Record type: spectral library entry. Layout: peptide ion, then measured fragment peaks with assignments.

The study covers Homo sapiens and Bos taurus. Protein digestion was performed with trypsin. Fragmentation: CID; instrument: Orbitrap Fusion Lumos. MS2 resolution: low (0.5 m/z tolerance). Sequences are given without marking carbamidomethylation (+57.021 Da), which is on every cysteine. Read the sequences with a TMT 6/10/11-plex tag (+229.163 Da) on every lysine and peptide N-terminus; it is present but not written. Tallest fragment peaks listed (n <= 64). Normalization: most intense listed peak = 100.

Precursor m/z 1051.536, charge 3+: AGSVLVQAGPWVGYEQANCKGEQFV
```text
[445.30, 24] = b3
[544.43, 48] = b4
[657.50, 100] = b5
[658.46, 26] = b5 isotope
[696.90, 13]
[705.38, 16] = y10(2+)
[756.56, 77] = b6
[757.51, 30] = b6 isotope
[787.48, 13]
[853.47, 19]
[879.94, 32] = y13(2+)
[880.45, 26]
[880.92, 15]
[884.60, 77] = b7
[885.55, 30] = b7 isotope
[929.97, 15]
[955.64, 82] = b8
[956.63, 35] = b8 isotope
[999.89, 27]
[1012.63, 96] = b9
[1013.64, 44] = b9 isotope
[1014.68, 13]
[1024.67, 13]
[1071.02, 18]
[1071.48, 22] = y16(2+)
[1071.98, 15]
[1099.52, 42] = y17(2+)
[1100.03, 55]
[1100.56, 34]
[1101.05, 14]
[1135.07, 22] = y18(2+)
[1135.55, 33]
[1136.03, 19]
[1190.55, 27]
[1191.07, 28]
[1191.57, 25]
[1199.07, 16] = y19(2+)
[1199.55, 16]
[1210.62, 22] = y8
[1248.59, 20]
[1249.10, 29] = y20(2+)
[1249.59, 16]
[1281.61, 22] = y9
[1295.75, 16] = b11
[1305.14, 24]
[1305.65, 25] = y21(2+)
[1306.14, 25]
[1394.81, 25] = b12
[1395.76, 18] = b12 isotope
[1409.69, 15] = y10
[1427.16, 17] = y24(2+)
[1490.26, 13]
[1490.71, 16]
[1491.20, 16]
[1499.23, 23]
[1499.72, 44]
[1500.22, 42]
[1500.69, 33]
[1501.21, 18]
[1538.69, 14] = y11
[1539.72, 13] = y11 isotope
[1758.75, 39] = y13
[1759.79, 42] = y13 isotope
[1760.72, 19]
```
Estimated confidence: 0.90